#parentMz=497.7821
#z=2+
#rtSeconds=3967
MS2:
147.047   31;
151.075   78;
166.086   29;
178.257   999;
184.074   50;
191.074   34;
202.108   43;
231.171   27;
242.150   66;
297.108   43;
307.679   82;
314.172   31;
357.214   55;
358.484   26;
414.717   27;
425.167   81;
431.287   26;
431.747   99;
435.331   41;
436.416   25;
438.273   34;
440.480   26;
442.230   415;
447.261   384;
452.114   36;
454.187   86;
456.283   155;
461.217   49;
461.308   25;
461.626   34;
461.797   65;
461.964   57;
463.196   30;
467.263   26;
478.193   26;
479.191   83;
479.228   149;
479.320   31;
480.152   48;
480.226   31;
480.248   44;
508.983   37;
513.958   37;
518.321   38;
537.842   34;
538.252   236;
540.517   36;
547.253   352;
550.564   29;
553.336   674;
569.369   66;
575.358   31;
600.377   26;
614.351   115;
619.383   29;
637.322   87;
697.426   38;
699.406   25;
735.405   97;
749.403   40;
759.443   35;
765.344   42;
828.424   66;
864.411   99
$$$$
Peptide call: AELQPPVQL, probability 98%
Modified residues: none; Error: +0.2 ppm; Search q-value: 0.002; Source protein: Calmodulin-regulated spectrin-associated protein 1 (CAMSAP1, Q5T5Y3); Precursor neutral mass: 993.550 Da; Order not fixed by the main ion series: A1-L3, P6-V7, Q8-L9
Assignments:
ion	m/z
y4	456.283
y5 +P	553.336
b3 +AEL	314.172
b4 +Q	442.230
b7 +PPV	735.405
y2-H2O	242.150
y4-H2O	438.273

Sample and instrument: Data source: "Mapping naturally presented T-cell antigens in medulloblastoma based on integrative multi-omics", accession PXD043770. The material is from Homo sapiens. Conditions of this sample: material: brain tumor tissue; clinical group: medulloblastoma; extract: HLA class I immunoprecipitation (W6/32). No protease digestion was performed before the peptides were measured. Peptides were fragmented with CID and the spectra were recorded on Orbitrap Fusion Lumos.